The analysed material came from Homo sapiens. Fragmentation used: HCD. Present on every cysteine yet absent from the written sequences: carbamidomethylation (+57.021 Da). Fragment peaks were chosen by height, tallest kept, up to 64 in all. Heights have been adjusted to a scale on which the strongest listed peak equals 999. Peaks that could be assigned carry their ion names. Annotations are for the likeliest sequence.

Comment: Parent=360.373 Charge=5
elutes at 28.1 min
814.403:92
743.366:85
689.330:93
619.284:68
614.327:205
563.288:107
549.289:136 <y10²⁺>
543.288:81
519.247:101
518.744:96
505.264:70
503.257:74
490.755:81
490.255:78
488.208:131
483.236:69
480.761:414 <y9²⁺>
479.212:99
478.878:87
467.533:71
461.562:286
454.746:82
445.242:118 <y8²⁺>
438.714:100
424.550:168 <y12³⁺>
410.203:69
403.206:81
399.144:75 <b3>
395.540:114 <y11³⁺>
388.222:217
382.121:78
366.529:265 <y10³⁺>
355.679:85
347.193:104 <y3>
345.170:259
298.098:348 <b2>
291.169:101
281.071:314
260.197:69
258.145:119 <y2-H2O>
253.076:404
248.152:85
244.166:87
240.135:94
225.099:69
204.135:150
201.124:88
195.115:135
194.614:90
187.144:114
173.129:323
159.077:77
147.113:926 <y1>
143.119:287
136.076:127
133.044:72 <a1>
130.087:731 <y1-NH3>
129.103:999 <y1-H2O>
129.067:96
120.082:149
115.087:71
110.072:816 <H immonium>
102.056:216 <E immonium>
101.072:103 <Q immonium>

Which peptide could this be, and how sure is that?
- CHTQSSHASLRADAEK 99%

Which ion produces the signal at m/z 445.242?
m/z 445.242 is due to y8²⁺, that is, the last 8 residues (SLRADAEK), charge 2+.